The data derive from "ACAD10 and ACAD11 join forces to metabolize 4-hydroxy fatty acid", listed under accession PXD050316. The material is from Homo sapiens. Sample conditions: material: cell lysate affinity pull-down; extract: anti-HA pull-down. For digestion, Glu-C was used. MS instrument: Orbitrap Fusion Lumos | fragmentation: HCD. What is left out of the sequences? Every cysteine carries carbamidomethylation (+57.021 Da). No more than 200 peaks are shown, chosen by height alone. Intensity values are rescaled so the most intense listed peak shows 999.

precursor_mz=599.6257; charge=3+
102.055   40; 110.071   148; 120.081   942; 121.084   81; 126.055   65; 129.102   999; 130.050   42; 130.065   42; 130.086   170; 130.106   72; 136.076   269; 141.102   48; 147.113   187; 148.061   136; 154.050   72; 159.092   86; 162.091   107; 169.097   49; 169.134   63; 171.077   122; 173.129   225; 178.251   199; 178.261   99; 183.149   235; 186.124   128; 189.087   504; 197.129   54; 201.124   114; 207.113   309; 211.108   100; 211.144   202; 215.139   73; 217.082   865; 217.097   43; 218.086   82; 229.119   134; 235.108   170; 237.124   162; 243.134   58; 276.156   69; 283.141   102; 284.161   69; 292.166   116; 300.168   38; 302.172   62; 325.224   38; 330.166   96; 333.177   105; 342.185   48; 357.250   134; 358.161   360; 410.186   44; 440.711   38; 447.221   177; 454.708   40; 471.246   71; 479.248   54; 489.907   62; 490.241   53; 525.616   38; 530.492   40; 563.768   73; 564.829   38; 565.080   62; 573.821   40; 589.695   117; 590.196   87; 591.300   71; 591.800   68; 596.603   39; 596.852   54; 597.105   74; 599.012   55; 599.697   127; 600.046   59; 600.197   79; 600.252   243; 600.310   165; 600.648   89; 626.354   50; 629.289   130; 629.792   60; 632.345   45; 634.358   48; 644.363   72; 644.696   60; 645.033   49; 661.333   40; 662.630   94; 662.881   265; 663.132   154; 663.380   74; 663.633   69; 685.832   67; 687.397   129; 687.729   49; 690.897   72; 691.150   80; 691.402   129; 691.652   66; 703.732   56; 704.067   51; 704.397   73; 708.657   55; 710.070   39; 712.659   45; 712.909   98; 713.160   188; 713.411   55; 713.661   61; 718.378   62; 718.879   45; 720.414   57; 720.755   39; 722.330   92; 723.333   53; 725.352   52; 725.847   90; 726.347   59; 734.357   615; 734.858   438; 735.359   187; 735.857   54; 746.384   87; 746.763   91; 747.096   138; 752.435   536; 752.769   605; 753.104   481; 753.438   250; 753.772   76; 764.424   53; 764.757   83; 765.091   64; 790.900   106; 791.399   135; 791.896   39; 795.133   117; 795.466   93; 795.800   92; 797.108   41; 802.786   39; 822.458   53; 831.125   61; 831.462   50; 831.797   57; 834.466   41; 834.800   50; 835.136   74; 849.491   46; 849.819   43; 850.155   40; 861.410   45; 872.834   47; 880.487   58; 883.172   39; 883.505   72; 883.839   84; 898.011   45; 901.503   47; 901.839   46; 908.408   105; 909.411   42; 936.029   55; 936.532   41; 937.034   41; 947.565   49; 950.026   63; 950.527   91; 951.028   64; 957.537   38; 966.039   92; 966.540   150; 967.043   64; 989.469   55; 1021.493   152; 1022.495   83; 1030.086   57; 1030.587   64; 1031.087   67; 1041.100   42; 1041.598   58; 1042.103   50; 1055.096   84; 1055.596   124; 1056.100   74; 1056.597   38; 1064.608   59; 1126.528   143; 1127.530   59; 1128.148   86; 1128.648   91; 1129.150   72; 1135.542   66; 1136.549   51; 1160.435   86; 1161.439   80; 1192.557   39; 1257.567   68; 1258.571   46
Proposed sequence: SELPIMHQDWLNGKE
Confidence: 99%
Runners-up: none found
Mods: none
Formula: C79H121N21O25S
Precursor error: -0.6 ppm
Backbone bonds with an ion: 12 of 14
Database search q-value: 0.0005
Peaks accounted for: y1 (148.061), y2 (276.156), y3 (333.177), y4 (447.221), y6 (746.384), y7 (861.410), y8 (989.469), y9 (1126.528), y9++ (563.768), y10 (1257.567), y10++ (629.289), y11++ (685.832), y12++ (734.357), y12+++ (489.907), y13++ (790.900), b2 (217.082), b3 (330.166), y1-H2O (130.050), y12-H2O++ (725.352), y12-NH3++ (725.847), a2 (189.087), a3 (302.172), int NGK (300.168), int PIM (342.185), int PIMHQD (722.330), immonium E (102.055), immonium H (110.071), immonium W (159.092), b2 13C (218.086), y12+++ 13C (490.241), y10++ 13C (629.792), int PIMHQD 13C (723.333), y12-NH3++ 13C (726.347), y12++ 13C (734.858), y12++ 13C2 (735.359), y12++ 13C3 (735.857), y13++ 13C (791.399), y13++ 13C2 (791.896), y9 13C (1127.530), y10 13C (1258.571)